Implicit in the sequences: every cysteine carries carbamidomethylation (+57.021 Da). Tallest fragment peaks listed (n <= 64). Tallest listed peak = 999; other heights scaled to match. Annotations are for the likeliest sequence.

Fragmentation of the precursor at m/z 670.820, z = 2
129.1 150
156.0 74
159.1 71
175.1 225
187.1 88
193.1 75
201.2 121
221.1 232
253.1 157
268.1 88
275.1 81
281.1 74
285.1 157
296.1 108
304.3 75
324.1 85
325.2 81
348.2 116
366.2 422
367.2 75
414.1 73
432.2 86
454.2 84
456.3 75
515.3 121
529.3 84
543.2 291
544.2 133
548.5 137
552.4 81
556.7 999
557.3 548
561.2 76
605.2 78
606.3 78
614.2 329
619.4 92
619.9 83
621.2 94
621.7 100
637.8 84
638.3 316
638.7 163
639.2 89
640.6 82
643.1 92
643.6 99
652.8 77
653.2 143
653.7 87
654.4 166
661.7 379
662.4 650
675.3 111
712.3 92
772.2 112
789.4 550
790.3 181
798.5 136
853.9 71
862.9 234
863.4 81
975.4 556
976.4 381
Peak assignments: y1 at 175.1, y2 at 304.3, y3 at 432.2, y4 at 561.2, y5 at 675.3, y6 at 789.4, y7 at 975.4, y8^2 at 556.7, y9^2 at 614.2, b3 at 366.2, b4 at 552.4, y3-H2O at 414.1, y4-H2O at 543.2, y9-H2O^2 at 605.2, b3-H2O at 348.2, a2 at 201.2, parent-H2O^2 at 661.7, imm(W) at 159.1, b3+i at 367.2, y4-H2O+i at 544.2, y6+i at 790.3, y7+i at 976.4
Peptide candidates:
- IDHWNNEKER | 0.99
Chemical formula: C57H85N19O19
Calculated mass: 1339.6269 Da
Intensity explained: 49%
Backbone bonds with an ion: 9 of 9
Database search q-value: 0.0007
Measured neutral mass: 1339.625 Da
Order taken from the database: none

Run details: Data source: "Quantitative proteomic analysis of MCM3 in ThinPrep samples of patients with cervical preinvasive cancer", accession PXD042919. The sample under study is from Homo sapiens. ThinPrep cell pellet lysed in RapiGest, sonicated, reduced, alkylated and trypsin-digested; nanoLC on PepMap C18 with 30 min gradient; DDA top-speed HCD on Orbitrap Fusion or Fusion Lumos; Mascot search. Experimental condition: material: cervical cytology cells (ThinPrep liquid-based sample); method: Orbitrap Fusion Lumos, DDA. Enzymatic digestion was performed using trypsin. Fragment tolerance: 0.5 m/z.